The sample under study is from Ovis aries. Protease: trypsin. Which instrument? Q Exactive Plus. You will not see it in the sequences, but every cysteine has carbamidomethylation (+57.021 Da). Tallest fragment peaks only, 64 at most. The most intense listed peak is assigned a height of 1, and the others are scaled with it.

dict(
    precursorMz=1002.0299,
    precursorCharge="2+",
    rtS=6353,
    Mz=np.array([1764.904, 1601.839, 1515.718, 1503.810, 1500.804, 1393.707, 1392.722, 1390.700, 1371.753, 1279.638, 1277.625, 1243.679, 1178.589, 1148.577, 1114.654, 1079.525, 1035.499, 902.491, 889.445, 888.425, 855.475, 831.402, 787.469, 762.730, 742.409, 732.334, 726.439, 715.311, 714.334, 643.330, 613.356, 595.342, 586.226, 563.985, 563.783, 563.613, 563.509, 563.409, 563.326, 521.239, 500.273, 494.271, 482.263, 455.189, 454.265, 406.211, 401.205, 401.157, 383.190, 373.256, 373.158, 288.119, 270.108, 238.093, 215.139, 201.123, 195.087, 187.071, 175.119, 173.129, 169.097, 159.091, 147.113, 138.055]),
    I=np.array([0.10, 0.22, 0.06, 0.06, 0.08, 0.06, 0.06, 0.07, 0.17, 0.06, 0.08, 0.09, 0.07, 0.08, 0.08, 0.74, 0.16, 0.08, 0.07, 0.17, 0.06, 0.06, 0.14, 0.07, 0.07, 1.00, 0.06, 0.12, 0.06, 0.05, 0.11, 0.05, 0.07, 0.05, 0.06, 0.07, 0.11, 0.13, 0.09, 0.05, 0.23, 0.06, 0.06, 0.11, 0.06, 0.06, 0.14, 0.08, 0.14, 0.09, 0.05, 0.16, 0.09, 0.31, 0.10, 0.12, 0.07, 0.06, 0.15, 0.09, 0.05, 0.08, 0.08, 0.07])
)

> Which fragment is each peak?
y(1) at 147.11, b(2) at 187.07, int(TL) at 215.14, b(3)-H2O at 270.11, b(3) at 288.12, b(4)-H2O at 383.19, b(4) at 401.21, y(3) at 406.21, int(PNDQ) at 455.19, b(5)-H2O at 482.26, b(5) at 500.27, y(4) at 521.24, int(PNDQM) at 586.23, b(6)-H2O at 595.34, b(6) at 613.36, y(6)-NH3 at 715.31, b(7) at 726.44, y(6) at 732.33, y(7) at 831.40, b(8) at 855.48, y(8) at 888.43, y(9) at 1035.50, y(10) at 1148.58, y(11) at 1277.63, y(12) at 1390.70

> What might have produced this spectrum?
ADTLVIIEIFGVPNDQMK, 99%

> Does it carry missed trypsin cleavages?
No missed cleavages.

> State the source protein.
Phospholipase C zeta 1 (PLCZ1, A0AC11AS81), residues 530 to 547 (not unique: other genes encoding it, 2).

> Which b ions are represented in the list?
b2, b3, b4, b5, b6, b7 and b8.

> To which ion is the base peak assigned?
The signal at m/z 732.334 corresponds to y(6), namely the last 6 residues (PNDQMK), charge 1+.